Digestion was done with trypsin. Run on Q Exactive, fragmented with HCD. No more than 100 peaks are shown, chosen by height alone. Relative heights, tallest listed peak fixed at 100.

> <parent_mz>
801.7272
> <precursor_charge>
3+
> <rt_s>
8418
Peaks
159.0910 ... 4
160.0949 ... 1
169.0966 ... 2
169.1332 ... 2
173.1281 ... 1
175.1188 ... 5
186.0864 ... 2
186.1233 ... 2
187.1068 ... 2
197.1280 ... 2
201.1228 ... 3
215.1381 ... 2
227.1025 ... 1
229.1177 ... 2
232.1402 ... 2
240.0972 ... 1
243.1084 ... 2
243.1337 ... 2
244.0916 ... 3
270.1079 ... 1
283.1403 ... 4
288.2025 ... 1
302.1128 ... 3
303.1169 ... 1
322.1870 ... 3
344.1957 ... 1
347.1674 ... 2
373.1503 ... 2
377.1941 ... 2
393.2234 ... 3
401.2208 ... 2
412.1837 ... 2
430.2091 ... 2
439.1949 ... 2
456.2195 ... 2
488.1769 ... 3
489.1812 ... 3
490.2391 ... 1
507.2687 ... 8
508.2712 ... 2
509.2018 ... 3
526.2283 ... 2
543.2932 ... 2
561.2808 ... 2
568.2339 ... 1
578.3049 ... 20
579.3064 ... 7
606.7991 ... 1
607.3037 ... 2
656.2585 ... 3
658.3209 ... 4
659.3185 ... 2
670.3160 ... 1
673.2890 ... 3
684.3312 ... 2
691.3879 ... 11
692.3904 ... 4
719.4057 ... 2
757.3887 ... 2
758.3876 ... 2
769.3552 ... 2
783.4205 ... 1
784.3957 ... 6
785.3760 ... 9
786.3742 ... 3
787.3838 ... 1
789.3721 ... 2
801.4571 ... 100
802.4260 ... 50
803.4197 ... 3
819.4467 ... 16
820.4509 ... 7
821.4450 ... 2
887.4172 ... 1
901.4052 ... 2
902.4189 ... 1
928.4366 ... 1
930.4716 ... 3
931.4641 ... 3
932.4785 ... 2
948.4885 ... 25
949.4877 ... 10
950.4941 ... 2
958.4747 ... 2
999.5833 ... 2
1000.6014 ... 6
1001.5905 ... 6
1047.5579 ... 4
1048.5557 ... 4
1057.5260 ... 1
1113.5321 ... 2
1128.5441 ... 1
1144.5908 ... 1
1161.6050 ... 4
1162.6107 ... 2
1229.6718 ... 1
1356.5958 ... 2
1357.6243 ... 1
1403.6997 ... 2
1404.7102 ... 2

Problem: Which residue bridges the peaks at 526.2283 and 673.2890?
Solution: Gap: 147.0607 | Match: phenylalanine (F) | Residue mass: 147.0684

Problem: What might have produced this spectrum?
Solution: GGEPANFLDVGGGANVEQIANAFR
Match confidence: very high

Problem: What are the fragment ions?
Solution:
- y8+, 948.4885
- y5+, 578.3049
- y7+, 819.4467
- y6+, 691.3879
- y8+ M+1, 949.4877
- y4+, 507.2687
- y7+ M+1, 820.4509
- y5+ M+1, 579.3064
- y1+, 175.1188
- int. PAN, 283.1403
- y6+ M+1, 692.3904
- y10+, 1161.6050
- int. PANFLD, 658.3209
- y9+, 1047.5579
- y9+ M+1, 1048.5557
- int. LD-CO, 201.1228
- b7+, 673.2890
- y8-NH3+, 931.4641
- y3+, 393.2234
- y2+, 322.1870
- y8-H2O+, 930.4716
- b3+, 244.0916
- b6-NH3+, 509.2018
- y10+ M+1, 1162.6107
- int. PANF, 430.2091
- int. AN, 186.0864
- y14+, 1403.6997
- y14+ M+1, 1404.7102
- b6+, 526.2283
- int. PA, 169.0966
- b8-NH3+, 769.3552
- int. LD, 229.1177
- b5+, 412.1837
- int. PANFL, 543.2932
- y8+ M+2, 950.4941
- int. GAN, 243.1084
- b9+, 901.4052
- y4+ M+1, 508.2712
- int. PANFLD M+1, 659.3185
- y5-NH3+, 561.2808
- int. EP, 227.1025
- y4-NH3+, 490.2391

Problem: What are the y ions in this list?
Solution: y1, y2, y3, y4, y5, y6, y7, y8, y9, y10 and y14.

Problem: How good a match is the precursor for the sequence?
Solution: Since the calculated m/z is 801.7278, the error works out to -0.7 ppm.

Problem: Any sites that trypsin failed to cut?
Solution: None present.

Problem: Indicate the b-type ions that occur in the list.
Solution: b3, b5, b6, b7 and b9.